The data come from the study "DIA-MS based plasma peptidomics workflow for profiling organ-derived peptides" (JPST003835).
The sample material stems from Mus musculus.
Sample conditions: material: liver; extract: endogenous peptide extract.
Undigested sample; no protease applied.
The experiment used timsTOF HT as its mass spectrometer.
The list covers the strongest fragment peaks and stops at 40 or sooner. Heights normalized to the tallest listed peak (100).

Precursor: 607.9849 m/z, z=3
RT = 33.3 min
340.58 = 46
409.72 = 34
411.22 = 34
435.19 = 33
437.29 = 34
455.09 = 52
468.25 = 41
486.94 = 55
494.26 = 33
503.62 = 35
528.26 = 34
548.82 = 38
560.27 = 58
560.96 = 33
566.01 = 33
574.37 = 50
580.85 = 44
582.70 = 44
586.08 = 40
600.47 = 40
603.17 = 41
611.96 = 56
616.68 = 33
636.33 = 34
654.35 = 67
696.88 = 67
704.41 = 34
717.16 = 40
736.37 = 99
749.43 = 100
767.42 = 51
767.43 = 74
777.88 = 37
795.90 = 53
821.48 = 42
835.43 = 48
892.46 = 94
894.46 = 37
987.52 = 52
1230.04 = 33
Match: EEKVPAIYGVDTRMLT
Probability: 0.90
Mods: none
Formula: C80H132N20O26S
Theoretical neutral mass: 1820.9342 Da
Precursor mass error: -0.7 ppm
Bonds covered: 5 of 15
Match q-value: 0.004
Protein: Carbamoyl-phosphate synthase [ammonia], mitochondrial (Cps1, Q8C196)
Protein positions: 155-170
Residues whose order the peaks leave open: E1-A6, D11-T16
Labelled peaks: int(YGVD) at 435.19, b4-H2O at 468.25, b9^2 at 494.26, y9^2 at 528.26, b6-H2O at 636.33, b6 at 654.35, y6 at 736.37, b7-H2O at 749.43, b7 at 767.43, y7 at 835.43, y8 at 892.46, b9 at 987.52